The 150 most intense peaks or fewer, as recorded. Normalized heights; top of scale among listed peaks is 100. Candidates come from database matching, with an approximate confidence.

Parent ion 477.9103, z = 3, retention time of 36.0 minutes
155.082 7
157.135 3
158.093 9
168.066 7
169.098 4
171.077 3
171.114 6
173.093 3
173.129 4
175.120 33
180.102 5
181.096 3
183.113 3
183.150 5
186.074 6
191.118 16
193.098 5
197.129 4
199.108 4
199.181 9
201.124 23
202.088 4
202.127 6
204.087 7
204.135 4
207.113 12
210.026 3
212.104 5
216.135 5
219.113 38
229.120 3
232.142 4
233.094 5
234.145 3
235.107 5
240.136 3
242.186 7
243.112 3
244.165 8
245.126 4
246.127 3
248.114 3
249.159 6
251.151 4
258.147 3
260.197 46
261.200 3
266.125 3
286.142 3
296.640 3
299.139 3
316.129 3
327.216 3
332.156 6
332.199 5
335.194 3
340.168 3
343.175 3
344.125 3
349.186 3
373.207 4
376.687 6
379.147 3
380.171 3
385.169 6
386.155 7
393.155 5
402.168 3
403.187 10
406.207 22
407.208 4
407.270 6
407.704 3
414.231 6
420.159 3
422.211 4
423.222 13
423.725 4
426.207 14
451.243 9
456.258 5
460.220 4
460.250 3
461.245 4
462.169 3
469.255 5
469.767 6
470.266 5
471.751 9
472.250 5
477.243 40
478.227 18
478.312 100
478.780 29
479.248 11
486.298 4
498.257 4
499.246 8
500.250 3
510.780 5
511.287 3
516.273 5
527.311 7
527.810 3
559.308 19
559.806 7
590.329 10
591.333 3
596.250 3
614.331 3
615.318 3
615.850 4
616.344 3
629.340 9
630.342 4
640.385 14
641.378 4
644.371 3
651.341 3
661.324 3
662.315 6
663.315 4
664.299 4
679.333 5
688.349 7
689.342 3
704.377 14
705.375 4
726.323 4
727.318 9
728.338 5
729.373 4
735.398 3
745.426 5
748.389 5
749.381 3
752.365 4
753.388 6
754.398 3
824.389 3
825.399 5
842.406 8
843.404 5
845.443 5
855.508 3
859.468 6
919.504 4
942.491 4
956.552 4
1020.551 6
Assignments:
y1: 175.120
y3: 349.186
y4: 406.207
y6: 590.329
y7: 753.388
b2: 266.125
b3: 403.187
b4: 516.273
b5: 679.333
b5++: 340.168
b6: 842.406
y1-NH3: 158.093
y2-NH3: 245.126
y3-NH3: 332.156
y5-NH3: 460.220
b2-H2O: 248.114
b3-H2O: 385.169
b3-NH3: 386.155
b4-H2O: 498.257
b4-NH3: 499.246
b5-H2O: 661.324
b5-NH3: 662.315
b6-H2O: 824.389
a5: 651.341
y4 iso1: 407.208
b4-NH3 iso1: 500.250
y6 iso1: 591.333
b5-NH3 iso1: 663.315
b6 iso1: 843.404
Leading candidate: QHHIYYIAGSSR (very strong)
Formula: C64H94N20O18
Precursor mass error: +2.5 ppm
Share of listed intensity explained: 18%
From protein: Endoplasmin-like protein (101743498, H9U396)
Position in protein: 538-549
Organism: Bombyx mori
Neutral mass: 1430.709 Da
Order not fixed by the main ion series: Q1-H2, I7-A8

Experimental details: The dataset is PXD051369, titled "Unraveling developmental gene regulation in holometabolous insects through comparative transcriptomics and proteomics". Origin (species): Bombyx mori. The sample: material: whole animal; time: pupa, day 3 post-pupation; stage: pupa. Protein digestion was performed with trypsin. Mass spectrometer: Orbitrap Exploris 480. Fragmentation method: HCD.